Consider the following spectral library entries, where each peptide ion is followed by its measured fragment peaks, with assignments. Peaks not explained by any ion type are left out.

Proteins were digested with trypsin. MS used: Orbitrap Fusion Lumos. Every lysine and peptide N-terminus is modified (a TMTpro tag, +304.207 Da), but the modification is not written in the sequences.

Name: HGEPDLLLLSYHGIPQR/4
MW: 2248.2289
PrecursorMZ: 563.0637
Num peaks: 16
136.075 100 Imm-Y
221.640 38 b1^2
250.150 22 b2^2
305.214 35 tag ion
314.672 36 b3^2
354.200 27 y6^2
400.229 26 y3
420.712 28 b5^2
477.253 28 b6^2
533.793 36 b7^2
570.335 57 y5
628.335 34 b3
707.394 34 y6
957.488 33 y8
1070.567 19 y9
1183.665 12 y10
ID confidence: 99%

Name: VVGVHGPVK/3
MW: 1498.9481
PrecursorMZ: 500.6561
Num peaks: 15
110.071 55 Imm-H
305.214 24 tag ion
376.285 12 a1
398.755 7 b5^2
404.284 17 b1
421.264 14 y5^2
427.262 8 b6^2
451.320 100 y1
550.386 14 y2
560.373 52 b3
631.446 22 a4
647.439 25 y3
659.440 73 b4
704.462 46 y4
841.517 10 y5
ID confidence: 99%